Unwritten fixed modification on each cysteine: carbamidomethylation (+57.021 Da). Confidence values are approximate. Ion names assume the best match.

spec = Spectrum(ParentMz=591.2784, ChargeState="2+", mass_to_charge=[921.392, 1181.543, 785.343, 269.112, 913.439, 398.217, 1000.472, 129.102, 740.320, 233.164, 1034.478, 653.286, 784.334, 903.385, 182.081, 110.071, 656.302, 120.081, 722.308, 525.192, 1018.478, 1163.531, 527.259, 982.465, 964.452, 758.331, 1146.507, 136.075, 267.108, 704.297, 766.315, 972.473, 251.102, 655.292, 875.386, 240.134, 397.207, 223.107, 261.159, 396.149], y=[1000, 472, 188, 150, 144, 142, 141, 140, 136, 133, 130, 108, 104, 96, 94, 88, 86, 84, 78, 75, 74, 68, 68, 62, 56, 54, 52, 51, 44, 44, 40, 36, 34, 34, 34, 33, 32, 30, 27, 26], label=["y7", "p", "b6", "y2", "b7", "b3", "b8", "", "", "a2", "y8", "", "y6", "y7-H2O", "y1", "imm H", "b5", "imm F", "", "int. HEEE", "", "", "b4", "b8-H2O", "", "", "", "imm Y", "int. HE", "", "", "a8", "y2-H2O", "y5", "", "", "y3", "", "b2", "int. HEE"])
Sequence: FLHEEEKSY
Estimated confidence: 0.99
Molecular formula: C54H76N12O18
Calculated mass: 1180.5401 Da
Mass error: +1.9 ppm
Intensity explained: 79%
Source protein: E3 ubiquitin-protein ligase TRIM38 (TRIM38, O00635)
Protein positions: 189-197
Observed mass: 1180.542 Da

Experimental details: No protease was used to prepare these peptides. The instrument was Orbitrap Fusion Lumos.